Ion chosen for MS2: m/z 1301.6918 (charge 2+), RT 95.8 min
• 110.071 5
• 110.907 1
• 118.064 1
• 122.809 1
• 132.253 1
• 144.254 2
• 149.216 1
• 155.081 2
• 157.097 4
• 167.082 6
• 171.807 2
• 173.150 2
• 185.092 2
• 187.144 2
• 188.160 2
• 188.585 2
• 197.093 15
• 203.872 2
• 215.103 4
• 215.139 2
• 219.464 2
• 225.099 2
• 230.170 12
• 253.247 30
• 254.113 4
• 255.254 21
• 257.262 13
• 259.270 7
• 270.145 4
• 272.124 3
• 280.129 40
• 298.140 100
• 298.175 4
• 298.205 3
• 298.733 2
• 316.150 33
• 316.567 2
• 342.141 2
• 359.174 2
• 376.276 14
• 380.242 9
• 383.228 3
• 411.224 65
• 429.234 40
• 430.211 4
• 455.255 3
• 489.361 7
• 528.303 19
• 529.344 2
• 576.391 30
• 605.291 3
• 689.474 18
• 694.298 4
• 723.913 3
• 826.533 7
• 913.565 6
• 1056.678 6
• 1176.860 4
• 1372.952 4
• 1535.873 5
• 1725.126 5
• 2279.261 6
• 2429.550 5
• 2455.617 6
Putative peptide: [Acetyl]-ATTLVSSAGGMLAMLNESHLSLK[TMT6plex]
Confidence: strong, 90%
Mods: acetylation on the N-terminus and a TMT 6/10/11-plex tag on K23
Calculated monoisotopic mass: 2601.3709 Da
Intensity explained: 62%
Bond coverage: 10 of 22
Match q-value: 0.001
From protein: 26S proteasome non-ATPase regulatory subunit 1 homolog (KIW84_070205, A0A9D4ZTB4)
Residues: 2-24
Observed mass: 2601.369 Da
Order not shown by the fragments: A1-T2, S6-E17
Fragment ions: 298.140: b3-18, 411.224: b4-18, 429.234: b4, 316.150: b3, 576.391: y3, 528.303: b5, 689.474: y4, 197.093: b2-18, 376.276: y1, 230.170: tag ion, 826.533: y5, 489.361: y2, 913.565: y6, 110.071: imm. H, 215.103: b2, 430.211: internal-AMLN, 359.174: internal-MLN, 215.139: internal-TL, 187.144: internal-TL-28, 225.099: internal-SH

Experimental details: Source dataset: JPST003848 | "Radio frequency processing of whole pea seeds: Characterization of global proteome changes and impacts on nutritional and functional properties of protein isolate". The sample comes from Lathyrus oleraceus subsp. oleraceus. The sample: material: seed protein isolate. The protein sample was treated with trypsin for digestion. The mass spectrometer was Q Exactive.